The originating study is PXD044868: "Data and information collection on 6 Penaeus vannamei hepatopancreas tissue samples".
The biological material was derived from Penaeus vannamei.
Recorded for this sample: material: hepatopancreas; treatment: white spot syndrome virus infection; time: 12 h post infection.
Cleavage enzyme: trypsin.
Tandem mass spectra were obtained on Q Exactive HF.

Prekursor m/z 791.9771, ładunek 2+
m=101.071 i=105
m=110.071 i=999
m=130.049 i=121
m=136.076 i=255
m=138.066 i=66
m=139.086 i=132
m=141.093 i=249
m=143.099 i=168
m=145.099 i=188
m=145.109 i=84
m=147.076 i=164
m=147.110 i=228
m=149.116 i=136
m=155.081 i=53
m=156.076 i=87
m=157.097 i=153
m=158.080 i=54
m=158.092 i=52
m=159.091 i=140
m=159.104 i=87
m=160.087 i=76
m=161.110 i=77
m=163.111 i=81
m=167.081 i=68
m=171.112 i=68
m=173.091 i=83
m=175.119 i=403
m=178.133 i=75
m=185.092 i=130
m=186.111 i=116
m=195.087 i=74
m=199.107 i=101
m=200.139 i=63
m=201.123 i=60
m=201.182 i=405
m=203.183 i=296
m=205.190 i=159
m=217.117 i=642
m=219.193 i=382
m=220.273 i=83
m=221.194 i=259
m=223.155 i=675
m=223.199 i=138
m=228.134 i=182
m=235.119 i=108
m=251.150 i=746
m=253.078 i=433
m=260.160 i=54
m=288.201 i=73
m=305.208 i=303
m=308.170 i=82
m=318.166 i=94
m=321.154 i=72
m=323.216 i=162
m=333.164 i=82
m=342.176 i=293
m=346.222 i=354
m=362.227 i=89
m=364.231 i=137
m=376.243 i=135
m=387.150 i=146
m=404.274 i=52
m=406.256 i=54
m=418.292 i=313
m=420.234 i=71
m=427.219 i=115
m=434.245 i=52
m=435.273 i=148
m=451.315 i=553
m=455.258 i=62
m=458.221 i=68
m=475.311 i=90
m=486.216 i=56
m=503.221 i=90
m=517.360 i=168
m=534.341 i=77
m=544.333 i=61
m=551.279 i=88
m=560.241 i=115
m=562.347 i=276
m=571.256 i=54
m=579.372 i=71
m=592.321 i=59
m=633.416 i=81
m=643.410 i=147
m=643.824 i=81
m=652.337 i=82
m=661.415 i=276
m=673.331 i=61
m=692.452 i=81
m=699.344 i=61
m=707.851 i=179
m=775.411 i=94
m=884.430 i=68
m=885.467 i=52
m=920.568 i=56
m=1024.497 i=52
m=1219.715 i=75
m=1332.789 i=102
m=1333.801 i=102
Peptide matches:
- HLLAVEDLLQK[+304.2054] (99%)
Formula: C65[13C]7H123N18[15N]O20
Theoretical neutral mass: 1581.9397 Da
Mass error: -0.0 ppm
Matched intensity: 29%
Backbone bonds with an ion: 8 of 10
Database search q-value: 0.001
Neutral mass: 1581.940 Da
Assignments: immonium Q at 101.071, immonium H at 110.071, a2 at 223.155, b2 at 251.150, b3-H2O at 346.222, b3 at 364.231, b4 at 435.273, y1 at 451.315, b5 at 534.341, y2-NH3 at 562.347, y2 at 579.372, y3 at 692.452, y5 at 920.568, y8 at 1219.715, y9 at 1332.789, y9 13C at 1333.801